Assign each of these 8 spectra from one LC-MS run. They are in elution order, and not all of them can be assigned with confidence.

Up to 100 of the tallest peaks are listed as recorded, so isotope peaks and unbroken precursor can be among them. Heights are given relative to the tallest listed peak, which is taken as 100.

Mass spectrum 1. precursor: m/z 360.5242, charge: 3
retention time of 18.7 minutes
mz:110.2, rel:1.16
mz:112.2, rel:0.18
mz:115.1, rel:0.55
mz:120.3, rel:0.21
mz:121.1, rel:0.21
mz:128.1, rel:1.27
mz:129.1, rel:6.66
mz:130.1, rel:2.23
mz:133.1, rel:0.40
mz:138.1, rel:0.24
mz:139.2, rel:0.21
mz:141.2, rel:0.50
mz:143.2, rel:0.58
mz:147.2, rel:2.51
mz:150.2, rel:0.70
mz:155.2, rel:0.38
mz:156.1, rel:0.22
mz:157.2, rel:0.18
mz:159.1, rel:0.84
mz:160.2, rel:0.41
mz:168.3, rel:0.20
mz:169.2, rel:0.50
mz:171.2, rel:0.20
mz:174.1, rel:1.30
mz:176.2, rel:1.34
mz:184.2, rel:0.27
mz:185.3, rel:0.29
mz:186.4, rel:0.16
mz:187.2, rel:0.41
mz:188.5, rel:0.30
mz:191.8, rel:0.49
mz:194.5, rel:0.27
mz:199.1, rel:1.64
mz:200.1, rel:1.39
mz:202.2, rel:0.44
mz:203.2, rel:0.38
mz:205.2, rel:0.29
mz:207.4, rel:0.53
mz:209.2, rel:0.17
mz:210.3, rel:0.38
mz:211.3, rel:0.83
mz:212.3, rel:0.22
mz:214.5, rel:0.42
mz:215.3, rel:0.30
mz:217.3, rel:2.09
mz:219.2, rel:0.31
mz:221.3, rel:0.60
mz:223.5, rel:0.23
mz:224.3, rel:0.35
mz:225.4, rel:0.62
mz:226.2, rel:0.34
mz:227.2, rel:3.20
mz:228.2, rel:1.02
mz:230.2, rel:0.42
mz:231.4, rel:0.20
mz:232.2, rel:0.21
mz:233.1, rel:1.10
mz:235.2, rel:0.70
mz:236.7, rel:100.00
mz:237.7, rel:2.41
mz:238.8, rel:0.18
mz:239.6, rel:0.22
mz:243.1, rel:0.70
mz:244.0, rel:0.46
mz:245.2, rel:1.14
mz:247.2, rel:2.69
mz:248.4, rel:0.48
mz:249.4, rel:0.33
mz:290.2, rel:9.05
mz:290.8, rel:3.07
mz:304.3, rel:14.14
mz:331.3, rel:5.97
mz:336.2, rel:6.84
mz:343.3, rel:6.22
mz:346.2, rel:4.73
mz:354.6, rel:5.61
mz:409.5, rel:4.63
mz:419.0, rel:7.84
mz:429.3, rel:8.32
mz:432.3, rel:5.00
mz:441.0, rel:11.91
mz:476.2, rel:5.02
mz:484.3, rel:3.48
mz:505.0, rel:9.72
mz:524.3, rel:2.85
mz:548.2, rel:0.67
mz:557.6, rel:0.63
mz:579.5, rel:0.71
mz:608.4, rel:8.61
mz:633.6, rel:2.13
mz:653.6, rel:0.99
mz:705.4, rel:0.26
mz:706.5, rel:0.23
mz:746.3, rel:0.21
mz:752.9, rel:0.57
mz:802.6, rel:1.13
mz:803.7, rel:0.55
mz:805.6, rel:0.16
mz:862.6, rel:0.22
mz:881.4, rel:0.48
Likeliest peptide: QMLVDM(ox)AKK
Probability: 90%
Close rivals: AKKVEDMMK - 5%
The fragments do not clearly separate these candidates.
Calculated mass: 1078.5515 Da; Bond coverage: 3 of 8
Fragment matches (top candidate): {"236.7": "b4++ or y6+++", "608.4": "y5+", "247.2": "y4++", "147.2": "y1+"}

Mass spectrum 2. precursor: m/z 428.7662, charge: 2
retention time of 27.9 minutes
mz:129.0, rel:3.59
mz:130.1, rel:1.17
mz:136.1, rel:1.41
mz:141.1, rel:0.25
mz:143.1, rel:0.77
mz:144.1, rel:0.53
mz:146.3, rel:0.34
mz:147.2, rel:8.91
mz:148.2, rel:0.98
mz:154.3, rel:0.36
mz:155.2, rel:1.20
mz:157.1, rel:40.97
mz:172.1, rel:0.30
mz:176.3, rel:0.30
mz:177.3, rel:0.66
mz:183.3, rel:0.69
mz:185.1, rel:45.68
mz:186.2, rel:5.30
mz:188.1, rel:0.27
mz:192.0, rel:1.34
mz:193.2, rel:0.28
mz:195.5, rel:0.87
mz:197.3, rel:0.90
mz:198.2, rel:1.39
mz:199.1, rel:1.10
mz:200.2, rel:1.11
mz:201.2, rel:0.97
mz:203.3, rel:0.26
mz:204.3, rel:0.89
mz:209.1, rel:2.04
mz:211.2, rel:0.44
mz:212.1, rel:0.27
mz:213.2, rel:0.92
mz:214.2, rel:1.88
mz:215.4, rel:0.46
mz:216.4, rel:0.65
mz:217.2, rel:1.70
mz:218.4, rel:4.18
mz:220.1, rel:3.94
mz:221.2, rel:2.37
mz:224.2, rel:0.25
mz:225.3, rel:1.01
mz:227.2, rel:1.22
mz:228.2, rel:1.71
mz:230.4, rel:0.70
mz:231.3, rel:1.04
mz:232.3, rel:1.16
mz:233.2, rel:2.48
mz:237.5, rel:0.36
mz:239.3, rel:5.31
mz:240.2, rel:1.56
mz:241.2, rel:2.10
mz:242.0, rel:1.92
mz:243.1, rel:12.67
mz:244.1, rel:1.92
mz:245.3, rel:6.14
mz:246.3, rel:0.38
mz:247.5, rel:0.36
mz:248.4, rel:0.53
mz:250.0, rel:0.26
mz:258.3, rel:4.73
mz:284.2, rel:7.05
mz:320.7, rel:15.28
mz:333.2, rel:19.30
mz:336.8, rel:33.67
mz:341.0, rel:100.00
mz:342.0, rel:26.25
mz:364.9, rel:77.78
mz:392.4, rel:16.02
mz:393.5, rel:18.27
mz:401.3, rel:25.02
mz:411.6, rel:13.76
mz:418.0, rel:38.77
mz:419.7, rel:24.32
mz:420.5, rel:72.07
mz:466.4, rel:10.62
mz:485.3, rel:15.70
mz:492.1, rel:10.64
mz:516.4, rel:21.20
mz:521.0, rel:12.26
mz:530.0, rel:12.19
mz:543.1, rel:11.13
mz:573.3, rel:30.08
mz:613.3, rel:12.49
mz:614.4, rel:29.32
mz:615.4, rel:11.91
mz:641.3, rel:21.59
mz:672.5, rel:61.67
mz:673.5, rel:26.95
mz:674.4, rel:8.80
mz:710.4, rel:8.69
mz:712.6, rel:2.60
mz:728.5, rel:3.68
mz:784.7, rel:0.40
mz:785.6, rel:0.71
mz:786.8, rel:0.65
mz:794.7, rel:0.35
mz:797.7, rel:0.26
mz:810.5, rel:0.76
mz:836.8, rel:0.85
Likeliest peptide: ALVGQGLAK
Probability: 98%
Close rivals: -
Calculated mass: 855.5178 Da; Bond coverage: 6 of 8
Fragment matches: {"341.0": "b4+", "672.5": "y7+", "185.1": "b2+", "157.1": "a2+", "336.8": "y7++", "573.3": "y6+", "673.5": "y7+ isotope", "419.7": "p-H2O++", "516.4": "y5+", "393.5": "y8++", "147.2": "y1+", "710.4": "b8+", "284.2": "b3+", "218.4": "y2+", "129.0": "y1-H2O+"}

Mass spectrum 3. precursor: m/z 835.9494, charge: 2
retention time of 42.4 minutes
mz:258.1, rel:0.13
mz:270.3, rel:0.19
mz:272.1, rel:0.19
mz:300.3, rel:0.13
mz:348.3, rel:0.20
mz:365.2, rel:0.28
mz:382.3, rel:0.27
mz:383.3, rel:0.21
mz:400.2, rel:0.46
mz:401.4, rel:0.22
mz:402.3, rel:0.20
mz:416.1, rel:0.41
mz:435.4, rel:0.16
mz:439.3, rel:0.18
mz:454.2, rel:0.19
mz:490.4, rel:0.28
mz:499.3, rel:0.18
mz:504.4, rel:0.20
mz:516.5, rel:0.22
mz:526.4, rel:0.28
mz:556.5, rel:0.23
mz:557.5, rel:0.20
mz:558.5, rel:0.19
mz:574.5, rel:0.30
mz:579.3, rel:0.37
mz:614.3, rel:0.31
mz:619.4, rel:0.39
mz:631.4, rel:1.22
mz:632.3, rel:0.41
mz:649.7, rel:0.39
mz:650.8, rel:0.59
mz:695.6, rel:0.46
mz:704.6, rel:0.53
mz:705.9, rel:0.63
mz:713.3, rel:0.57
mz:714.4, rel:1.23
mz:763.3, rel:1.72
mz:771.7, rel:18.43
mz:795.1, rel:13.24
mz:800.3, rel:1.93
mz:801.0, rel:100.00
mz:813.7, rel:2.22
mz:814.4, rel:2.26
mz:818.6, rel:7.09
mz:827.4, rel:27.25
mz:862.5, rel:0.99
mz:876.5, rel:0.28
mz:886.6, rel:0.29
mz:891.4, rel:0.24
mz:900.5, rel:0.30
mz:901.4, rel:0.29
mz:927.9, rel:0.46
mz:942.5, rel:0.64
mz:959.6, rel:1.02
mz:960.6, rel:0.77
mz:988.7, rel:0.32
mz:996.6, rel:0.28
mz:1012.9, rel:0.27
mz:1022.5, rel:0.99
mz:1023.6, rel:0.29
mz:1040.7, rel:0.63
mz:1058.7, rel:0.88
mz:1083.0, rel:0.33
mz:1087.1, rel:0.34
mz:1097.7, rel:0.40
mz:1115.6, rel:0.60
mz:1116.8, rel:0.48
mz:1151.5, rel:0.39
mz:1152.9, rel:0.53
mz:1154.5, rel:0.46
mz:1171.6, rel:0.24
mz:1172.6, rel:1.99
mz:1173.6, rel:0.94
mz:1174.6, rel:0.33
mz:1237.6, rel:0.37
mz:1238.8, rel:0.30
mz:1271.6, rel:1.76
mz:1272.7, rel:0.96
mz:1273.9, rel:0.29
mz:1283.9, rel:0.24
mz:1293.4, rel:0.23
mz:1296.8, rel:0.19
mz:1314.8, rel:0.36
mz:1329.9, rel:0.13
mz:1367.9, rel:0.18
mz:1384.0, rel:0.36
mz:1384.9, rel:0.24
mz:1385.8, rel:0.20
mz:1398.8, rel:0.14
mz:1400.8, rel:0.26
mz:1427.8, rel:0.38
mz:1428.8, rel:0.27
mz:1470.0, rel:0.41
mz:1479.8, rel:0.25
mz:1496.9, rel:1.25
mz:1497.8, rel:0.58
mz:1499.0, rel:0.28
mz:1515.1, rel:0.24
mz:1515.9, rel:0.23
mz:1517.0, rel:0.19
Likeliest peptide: ENRVGGVQSLGGTGALR
Probability: 90%
Close rivals: -
Calculated mass: 1669.8860 Da; Bond coverage: 1 of 16
Fragment matches: {"771.7": "y16++", "814.4": "y9-NH3+", "813.7": "y9-H2O+"}

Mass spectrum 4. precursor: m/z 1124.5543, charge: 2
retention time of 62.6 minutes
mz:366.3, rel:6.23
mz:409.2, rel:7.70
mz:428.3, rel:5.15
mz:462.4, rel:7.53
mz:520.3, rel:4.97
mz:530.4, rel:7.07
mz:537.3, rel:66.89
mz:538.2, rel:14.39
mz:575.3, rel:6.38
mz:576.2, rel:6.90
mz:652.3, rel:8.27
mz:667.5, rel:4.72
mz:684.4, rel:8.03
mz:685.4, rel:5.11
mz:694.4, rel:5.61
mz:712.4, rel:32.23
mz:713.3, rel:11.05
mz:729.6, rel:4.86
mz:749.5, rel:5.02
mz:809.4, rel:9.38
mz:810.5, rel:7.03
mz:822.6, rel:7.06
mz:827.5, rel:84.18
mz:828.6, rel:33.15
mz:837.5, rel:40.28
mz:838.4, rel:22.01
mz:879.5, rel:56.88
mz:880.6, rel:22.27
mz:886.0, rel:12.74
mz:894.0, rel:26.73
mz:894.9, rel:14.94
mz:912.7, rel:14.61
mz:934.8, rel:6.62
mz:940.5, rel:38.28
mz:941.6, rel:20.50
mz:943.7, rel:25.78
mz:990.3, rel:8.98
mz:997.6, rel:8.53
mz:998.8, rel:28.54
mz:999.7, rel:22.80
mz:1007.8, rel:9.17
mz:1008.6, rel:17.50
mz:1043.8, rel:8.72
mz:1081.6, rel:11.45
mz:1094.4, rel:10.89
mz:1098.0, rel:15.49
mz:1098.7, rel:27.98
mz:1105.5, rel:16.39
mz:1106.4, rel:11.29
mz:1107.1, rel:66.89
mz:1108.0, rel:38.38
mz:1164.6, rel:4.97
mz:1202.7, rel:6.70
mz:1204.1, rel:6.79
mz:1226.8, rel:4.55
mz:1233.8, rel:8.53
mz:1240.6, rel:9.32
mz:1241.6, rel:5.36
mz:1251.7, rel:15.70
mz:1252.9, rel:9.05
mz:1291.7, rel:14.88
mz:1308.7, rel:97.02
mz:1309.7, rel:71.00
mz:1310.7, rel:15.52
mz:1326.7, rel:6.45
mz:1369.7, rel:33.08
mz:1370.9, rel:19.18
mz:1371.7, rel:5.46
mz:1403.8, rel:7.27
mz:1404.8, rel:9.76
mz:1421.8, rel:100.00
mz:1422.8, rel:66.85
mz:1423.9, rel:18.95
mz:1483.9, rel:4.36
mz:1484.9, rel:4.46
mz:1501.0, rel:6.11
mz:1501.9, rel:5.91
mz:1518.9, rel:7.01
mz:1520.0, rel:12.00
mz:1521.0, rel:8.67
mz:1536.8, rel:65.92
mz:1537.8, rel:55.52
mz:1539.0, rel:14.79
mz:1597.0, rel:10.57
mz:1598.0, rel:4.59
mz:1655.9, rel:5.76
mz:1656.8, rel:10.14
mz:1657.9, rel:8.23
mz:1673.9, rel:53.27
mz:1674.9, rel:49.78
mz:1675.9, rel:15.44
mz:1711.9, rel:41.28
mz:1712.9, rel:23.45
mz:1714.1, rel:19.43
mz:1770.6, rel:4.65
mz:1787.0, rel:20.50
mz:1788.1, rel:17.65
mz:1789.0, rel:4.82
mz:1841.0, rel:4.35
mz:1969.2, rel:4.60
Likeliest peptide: FSQVLHDIGENEGGIDKFSR
Probability: 99%
Close rivals: -
Calculated mass: 2247.0920 Da; Bond coverage: 15 of 19
Fragment matches: {"1421.8": "y13+", "1308.7": "y12+", "827.5": "b7+", "1309.7": "y12+ isotope", "537.3": "y4+", "1422.8": "y13+ isotope", "1536.8": "y14+", "879.5": "y8+", "1537.8": "y14+ isotope", "1673.9": "y15+", "1674.9": "y15+ isotope", "1711.9": "b16+", "837.5": "y15++", "940.5": "b8+", "828.6": "b7+ isotope", "1369.7": "b12+", "712.4": "b6+", "998.8": "y18-H2O++", "894.0": "y16++", "943.7": "y17++", "1712.9": "b16+ isotope", "880.6": "y8+ isotope", "941.6": "b8+ isotope", "1787.0": "y16+", "1370.9": "b12+ isotope", "1788.1": "y16+ isotope", "1008.6": "y9+", "1251.7": "y11+", "1291.7": "y12-NH3+", "538.2": "y4+ isotope", "713.3": "b6+ isotope", "1656.8": "y15-NH3+", "1404.8": "y13-NH3+", "809.4": "b7-H2O+", "1240.6": "b11+", "1007.8": "y18++", "997.6": "b9+", "652.3": "y5+", "1657.9": "y15-NH3+ isotope", "684.4": "a6+", "409.2": "y3+", "462.4": "b4+", "1403.8": "y13-H2O+", "822.6": "y7+", "575.3": "b5+", "1655.9": "y15-H2O+", "694.4": "b6-H2O+", "1241.6": "b11+ isotope", "520.3": "y4-NH3+", "1484.9": "b14+ isotope", "1483.9": "b14+"}

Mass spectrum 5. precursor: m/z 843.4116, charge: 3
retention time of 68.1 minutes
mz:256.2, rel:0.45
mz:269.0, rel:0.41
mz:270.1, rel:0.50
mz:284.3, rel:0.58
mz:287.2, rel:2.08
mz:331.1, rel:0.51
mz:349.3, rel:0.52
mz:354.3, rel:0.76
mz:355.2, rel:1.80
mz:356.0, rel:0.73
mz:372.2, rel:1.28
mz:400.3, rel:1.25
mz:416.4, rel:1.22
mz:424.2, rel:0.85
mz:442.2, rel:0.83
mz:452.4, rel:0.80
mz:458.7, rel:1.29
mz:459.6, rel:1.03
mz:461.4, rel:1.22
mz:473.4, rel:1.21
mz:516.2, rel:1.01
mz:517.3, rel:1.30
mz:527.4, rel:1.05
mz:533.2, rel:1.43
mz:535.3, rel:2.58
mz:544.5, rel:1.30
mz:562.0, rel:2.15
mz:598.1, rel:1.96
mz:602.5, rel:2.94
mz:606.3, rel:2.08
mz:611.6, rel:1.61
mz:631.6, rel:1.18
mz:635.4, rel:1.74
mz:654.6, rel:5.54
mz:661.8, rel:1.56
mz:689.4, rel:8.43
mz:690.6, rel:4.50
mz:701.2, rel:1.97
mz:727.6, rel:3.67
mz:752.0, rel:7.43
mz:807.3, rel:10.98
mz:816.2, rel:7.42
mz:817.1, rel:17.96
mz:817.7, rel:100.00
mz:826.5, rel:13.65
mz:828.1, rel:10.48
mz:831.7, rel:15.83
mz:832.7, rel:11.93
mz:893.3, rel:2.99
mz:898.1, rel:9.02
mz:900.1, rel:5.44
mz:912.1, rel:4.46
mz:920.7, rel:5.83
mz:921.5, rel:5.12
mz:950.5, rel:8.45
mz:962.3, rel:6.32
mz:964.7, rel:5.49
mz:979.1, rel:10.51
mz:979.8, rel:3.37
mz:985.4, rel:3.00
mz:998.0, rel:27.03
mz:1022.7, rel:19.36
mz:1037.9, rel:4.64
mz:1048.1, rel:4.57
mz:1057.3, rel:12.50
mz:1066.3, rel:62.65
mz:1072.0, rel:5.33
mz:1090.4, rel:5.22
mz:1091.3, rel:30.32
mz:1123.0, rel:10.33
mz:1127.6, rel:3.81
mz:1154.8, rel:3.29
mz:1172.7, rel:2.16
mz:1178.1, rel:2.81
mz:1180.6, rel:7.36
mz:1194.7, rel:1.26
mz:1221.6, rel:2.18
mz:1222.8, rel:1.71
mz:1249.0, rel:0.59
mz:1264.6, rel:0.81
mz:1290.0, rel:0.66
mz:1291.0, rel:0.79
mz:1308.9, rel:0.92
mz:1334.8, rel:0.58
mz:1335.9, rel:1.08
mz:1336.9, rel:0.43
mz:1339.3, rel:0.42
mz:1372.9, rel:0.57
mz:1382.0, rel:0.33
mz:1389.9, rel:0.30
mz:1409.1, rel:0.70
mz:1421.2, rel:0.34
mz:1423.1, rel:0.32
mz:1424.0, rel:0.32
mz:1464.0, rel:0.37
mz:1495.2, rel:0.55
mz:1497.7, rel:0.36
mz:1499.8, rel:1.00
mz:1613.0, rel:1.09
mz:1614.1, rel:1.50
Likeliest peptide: GYKWAEYHADIYDKVSGELQR
Probability: 99%
Close rivals: -
Calculated mass: 2527.2132 Da; Bond coverage: 8 of 20
Fragment matches: {"1057.3": "b18++", "807.3": "b13++ or y14-H2O++", "689.4": "y6+", "816.2": "y14++", "962.3": "y16++", "920.7": "b15++", "654.6": "y11++", "1090.4": "y18++", "1048.1": "b18-H2O++", "727.6": "y18+++", "1154.8": "y19++", "535.3": "b4+", "1221.6": "b10+", "606.3": "b5+", "1222.8": "b10+ isotope"}

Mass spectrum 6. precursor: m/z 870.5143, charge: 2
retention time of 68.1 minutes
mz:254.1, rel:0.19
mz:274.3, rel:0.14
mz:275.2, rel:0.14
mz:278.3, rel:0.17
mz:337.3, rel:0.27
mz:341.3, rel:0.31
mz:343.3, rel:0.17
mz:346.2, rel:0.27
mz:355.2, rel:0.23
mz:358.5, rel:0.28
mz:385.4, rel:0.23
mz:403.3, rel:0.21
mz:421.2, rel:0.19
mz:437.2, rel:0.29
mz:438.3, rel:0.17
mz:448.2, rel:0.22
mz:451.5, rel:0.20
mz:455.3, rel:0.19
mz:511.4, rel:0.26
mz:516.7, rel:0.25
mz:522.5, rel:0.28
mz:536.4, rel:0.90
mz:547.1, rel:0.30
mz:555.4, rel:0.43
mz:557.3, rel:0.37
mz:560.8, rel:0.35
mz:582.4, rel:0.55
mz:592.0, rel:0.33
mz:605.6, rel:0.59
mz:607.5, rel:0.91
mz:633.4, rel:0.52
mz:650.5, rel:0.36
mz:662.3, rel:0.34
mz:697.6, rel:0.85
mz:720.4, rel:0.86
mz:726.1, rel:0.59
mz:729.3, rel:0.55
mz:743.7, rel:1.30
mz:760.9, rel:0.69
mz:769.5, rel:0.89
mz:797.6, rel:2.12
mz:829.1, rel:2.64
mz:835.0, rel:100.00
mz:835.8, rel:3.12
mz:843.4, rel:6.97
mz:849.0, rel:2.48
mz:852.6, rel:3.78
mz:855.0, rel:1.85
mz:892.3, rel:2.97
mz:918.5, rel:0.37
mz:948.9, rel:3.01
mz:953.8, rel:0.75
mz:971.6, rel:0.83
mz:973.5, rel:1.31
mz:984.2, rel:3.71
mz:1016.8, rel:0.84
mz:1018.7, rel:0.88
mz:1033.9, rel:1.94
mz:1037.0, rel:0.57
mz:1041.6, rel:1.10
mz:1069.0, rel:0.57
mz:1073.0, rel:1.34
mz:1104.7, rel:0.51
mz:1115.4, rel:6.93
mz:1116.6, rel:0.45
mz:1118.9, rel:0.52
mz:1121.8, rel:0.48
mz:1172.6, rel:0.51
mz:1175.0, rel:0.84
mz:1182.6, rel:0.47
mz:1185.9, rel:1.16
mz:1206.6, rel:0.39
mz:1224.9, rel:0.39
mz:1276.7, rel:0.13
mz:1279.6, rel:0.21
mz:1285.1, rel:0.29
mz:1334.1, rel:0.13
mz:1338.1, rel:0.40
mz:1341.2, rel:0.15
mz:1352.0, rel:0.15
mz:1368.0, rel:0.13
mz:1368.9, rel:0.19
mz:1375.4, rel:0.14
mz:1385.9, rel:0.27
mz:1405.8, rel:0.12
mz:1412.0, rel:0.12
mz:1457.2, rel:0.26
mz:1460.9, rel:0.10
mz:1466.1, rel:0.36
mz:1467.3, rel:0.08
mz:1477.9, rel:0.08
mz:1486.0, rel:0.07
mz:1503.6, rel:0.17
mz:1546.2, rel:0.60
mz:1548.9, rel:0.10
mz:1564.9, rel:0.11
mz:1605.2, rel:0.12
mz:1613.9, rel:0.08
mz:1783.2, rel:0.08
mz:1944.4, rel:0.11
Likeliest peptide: HGC(cam)TVLTALGTILKKK
Probability: 60%
Close rivals: -
Fragment matches: {"797.6": "b15++"}

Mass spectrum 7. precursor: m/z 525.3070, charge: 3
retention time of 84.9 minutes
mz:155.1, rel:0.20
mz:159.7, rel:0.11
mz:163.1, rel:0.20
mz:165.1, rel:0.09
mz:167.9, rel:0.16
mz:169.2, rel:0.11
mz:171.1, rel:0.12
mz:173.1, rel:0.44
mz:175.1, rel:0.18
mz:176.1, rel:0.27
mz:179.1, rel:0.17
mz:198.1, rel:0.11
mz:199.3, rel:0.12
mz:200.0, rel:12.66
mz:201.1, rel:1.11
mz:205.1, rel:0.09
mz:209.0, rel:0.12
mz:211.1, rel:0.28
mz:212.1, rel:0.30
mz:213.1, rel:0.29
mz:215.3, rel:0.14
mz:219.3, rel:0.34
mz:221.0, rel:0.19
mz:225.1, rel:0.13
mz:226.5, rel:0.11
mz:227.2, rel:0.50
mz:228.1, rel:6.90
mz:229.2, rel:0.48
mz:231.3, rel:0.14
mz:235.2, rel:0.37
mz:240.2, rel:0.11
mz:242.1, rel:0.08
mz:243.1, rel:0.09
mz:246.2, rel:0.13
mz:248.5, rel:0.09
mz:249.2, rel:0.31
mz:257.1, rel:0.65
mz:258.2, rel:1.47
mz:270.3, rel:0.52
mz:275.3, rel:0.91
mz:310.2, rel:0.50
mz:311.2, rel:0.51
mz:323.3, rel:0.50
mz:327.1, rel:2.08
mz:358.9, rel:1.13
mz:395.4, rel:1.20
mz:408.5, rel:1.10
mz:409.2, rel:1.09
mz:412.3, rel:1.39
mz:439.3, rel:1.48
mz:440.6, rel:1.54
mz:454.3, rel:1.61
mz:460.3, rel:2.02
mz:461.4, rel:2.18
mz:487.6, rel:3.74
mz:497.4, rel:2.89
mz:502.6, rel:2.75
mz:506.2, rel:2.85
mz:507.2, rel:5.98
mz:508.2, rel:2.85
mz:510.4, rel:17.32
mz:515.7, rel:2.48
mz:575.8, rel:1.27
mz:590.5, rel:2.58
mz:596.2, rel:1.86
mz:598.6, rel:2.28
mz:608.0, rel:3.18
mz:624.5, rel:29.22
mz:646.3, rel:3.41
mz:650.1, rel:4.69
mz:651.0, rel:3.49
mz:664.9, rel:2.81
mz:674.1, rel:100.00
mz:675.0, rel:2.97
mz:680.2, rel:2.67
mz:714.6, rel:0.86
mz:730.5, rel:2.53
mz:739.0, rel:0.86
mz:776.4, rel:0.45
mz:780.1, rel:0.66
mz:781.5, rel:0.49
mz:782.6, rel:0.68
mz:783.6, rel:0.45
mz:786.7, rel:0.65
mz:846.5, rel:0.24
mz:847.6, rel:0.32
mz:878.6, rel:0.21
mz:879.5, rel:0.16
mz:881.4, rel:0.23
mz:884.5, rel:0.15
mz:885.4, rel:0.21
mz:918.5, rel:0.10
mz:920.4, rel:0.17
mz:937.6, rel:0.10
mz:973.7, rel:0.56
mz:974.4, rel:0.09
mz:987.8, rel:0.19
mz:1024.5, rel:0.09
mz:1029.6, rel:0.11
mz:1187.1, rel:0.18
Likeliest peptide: NIVAFKVRTTAPEK
Probability: 90%
Close rivals: -
Calculated mass: 1572.8988 Da; Bond coverage: 5 of 13
Fragment matches: {"674.1": "y12++", "624.5": "y11++", "200.0": "a2+", "228.1": "b2+", "650.1": "b12++", "487.6": "y13+++", "646.3": "y6+", "664.9": "y12-H2O++", "730.5": "y13++", "327.1": "b3+"}

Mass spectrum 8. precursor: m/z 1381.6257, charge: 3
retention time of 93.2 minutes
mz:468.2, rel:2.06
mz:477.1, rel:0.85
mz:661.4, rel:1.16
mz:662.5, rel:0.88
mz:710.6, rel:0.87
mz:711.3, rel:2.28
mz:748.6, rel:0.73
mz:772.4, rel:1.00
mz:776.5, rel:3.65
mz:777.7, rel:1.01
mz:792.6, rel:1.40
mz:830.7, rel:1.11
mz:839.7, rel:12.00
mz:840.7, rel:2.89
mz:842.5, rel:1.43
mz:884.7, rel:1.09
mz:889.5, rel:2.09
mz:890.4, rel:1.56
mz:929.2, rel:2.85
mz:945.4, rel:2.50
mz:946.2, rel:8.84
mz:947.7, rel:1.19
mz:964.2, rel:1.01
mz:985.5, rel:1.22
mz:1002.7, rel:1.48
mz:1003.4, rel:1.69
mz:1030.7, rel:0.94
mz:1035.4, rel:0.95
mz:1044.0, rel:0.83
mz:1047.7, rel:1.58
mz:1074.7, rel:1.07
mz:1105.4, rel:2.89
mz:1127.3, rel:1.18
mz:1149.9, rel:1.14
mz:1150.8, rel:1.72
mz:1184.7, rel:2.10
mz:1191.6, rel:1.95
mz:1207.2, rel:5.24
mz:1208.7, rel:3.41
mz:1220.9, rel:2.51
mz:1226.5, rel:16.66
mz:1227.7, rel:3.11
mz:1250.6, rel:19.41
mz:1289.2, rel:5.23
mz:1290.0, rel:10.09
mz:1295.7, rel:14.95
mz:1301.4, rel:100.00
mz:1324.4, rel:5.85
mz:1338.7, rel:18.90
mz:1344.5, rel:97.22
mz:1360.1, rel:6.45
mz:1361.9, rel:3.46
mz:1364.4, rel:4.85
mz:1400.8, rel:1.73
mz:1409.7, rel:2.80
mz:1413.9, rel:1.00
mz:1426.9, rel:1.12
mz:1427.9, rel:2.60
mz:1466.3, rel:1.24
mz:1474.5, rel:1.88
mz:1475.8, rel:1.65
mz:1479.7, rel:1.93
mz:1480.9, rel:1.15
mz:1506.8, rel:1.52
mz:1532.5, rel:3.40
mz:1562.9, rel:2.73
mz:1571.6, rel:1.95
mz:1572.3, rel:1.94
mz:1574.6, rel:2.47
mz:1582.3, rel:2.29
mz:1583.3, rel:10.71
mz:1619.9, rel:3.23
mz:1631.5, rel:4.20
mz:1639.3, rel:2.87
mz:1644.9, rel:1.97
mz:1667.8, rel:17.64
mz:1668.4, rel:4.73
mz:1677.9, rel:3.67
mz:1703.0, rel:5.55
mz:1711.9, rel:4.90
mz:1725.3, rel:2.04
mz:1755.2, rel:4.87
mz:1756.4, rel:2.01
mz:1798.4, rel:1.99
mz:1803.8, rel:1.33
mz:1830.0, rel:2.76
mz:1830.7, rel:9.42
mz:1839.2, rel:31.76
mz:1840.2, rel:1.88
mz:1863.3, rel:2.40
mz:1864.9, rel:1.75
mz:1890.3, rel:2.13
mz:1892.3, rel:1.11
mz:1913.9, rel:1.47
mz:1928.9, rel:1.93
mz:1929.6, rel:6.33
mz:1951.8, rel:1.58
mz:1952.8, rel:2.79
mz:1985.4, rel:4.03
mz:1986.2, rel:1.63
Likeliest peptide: (ac)-AEPQPASSGLTDETAFSC(cam)C(cam)SDPDPSTKDFLLQQTMLR
Probability: 90%
Close rivals: -
Calculated mass: 4141.8555 Da; Bond coverage: 6 of 36
Fragment matches: {"1667.8": "y29++", "839.7": "y14++", "1677.9": "y14+", "776.5": "y6+", "1582.3": "y27++", "889.5": "y7+", "468.2": "b4+"}

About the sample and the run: The digest was prepared with trypsin. Fragment masses are of low resolution, good to about 0.5 m/z.